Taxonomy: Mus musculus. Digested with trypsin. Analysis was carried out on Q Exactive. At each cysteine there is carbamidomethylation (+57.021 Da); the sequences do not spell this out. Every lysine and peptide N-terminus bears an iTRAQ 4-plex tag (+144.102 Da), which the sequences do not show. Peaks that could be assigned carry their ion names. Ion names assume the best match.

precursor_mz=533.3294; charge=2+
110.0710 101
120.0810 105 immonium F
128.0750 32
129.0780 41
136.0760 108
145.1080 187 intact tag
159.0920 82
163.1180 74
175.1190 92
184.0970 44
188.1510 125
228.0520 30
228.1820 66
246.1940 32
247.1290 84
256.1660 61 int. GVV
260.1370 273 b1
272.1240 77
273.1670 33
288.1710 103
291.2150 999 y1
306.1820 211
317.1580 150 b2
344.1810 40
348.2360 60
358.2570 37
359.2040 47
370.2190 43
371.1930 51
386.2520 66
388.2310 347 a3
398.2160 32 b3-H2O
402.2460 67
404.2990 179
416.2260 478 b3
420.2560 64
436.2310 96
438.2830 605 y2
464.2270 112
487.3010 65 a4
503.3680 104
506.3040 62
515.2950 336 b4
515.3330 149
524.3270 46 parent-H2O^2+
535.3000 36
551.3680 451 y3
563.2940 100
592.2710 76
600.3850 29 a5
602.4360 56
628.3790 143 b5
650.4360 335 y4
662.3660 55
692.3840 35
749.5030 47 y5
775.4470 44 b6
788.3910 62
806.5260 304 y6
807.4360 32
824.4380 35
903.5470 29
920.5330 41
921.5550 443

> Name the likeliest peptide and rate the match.
DGVVLFK
Certainty: near certain
Could also be: none found

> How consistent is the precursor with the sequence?
The calculated m/z is 533.3310, so the error is -2.9 ppm.